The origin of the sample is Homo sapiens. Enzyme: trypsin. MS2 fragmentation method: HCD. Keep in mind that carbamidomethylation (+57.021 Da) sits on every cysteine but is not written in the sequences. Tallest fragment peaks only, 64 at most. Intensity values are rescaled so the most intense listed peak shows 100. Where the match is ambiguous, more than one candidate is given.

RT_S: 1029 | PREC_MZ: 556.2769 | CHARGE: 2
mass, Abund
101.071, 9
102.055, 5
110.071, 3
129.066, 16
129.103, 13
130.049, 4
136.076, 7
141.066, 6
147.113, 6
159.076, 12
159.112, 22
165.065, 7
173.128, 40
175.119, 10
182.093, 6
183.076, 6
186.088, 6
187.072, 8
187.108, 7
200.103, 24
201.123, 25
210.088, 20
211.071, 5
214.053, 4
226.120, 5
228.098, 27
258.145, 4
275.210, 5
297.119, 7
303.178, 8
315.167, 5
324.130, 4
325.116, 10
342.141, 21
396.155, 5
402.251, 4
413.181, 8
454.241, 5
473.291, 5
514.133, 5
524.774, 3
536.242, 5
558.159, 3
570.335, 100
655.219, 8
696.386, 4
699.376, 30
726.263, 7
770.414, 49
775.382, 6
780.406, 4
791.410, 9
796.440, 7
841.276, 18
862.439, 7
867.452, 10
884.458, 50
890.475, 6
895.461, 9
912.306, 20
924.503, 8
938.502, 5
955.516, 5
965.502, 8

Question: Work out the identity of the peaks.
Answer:
ion	m/z
y1+	175.12
y2+	303.18
y3+	402.25
y4+	473.29
y5+	570.34
y6+	699.38
y7+	770.41
y8+	884.46
b2+	228.10
b3+	342.14
b4+	413.18
b2-H2O+	210.09
b2-NH3+	211.07
b3-H2O+	324.13
b3-NH3+	325.12
b4-NH3+	396.16
a1+	129.07
a2+	200.10
int AN	186.09
imm(Q)	101.07
imm(E)	102.06

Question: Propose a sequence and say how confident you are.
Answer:
* [+42.0106]-NANAEPAVQR (very high, 99%)